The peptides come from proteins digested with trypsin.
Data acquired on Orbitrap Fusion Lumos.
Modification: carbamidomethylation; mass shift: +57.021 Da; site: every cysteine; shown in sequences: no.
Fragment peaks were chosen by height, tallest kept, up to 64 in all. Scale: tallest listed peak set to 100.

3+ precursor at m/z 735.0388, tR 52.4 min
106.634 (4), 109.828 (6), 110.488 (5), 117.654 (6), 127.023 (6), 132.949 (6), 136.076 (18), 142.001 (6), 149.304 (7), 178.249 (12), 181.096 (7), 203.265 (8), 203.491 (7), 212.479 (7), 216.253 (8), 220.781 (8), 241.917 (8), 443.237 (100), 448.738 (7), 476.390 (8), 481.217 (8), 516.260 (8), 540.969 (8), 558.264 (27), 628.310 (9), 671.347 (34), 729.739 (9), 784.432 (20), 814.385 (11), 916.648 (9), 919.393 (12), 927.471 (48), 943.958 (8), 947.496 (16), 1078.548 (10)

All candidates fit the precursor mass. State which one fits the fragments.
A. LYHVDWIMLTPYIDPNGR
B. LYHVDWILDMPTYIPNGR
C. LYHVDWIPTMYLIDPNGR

C, which is LYHVDWIPTMYLIDPNGR. In terms of matched b and y ions, the counts are 6 for A, 4 for B and 8 for C.

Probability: 99%
Peaks accounted for:
- y4, 443.237
- y5, 558.264
- y6, 671.347
- y7, 784.432
- y8, 947.496
- b5, 628.310
- b6, 814.385
- b7, 927.471
- imm(Y), 136.076